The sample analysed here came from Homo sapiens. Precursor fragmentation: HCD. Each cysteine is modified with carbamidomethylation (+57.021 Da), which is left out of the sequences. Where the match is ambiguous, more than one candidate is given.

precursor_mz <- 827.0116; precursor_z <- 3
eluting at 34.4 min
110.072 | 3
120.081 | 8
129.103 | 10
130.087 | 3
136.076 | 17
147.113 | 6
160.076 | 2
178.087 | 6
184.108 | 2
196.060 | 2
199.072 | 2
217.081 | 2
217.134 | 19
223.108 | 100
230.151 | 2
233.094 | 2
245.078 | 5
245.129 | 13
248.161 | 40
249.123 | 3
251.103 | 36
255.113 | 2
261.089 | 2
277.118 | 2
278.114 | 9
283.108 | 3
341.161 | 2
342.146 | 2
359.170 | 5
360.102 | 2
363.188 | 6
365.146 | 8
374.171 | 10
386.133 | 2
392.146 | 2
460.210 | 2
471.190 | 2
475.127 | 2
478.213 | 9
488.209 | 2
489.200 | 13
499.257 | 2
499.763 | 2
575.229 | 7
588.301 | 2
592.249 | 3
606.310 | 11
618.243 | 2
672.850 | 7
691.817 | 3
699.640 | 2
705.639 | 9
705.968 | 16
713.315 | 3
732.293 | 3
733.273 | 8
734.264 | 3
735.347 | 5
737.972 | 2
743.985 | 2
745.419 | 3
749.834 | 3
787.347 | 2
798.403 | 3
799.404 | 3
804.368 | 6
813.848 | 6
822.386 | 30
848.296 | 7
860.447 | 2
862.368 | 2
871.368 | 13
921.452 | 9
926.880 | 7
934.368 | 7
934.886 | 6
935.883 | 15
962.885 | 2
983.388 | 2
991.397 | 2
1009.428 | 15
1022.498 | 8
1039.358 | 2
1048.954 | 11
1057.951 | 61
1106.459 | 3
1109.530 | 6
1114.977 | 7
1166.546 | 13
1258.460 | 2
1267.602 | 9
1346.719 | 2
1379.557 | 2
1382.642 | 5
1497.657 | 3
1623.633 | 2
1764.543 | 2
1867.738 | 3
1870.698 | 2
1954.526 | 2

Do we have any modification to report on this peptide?
No modifications to list.

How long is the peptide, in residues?
The peptide has 22 residues.

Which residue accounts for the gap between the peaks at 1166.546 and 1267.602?
Measured gap 101.056 versus residue mass 101.048: a match to threonine (T).

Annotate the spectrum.
147.11: y1 +K | 248.16: y2 +T | 363.19: y3 +D | 478.21: y4 +D | 606.31: y5 +K | 735.35: y6 +E | 822.39: y7 +S | 921.45: y8 +V | 1022.50: y9 +T | 1109.53: y10 +S | 1166.55: y11 +G | 1267.60: y12 +T | 1382.64: y13 +D | 691.82: y13^2 | 1497.66: y14 +D | 813.85: y15^2 +E | 871.37: y16^2 +D | 935.88: y17^2 +E | 1009.43: y18^2 +F | 1057.95: y19^2 +P | 705.64: y19^3 | 1114.98: y20^2 +N | 251.10: b2 +SY | 365.15: b3 +N | 129.10: y1-H2O | 130.09: y1-NH3 | 230.15: y2-H2O | 460.21: y4-H2O | 588.30: y5-H2O | 359.17: y6-H2O^2 | 804.37: y7-H2O | 862.37: y16-H2O^2 | 926.88: y17-H2O^2 | 1048.95: y19-H2O^2 | 1106.46: y20-NH3^2 | 233.09: b2-H2O | 223.11: a2 | 199.07: internal DT-H2O | 217.08: internal DT | 217.13: internal PF-CO | 245.08: internal ED | 245.13: internal PF | 249.12: internal FE-CO | 277.12: internal FE | 278.11: internal YN | 360.10: internal DED | 374.17: internal PFE | 392.15: internal FED | 489.20: internal PFED | 618.24: internal PFEDE | 733.27: internal PFEDED | 120.08: F immonium | 136.08: Y immonium | 705.97: y19^3 isotope

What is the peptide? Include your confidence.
{"SYNPFEDEDDTGSTVSEKDDTK": 0.99}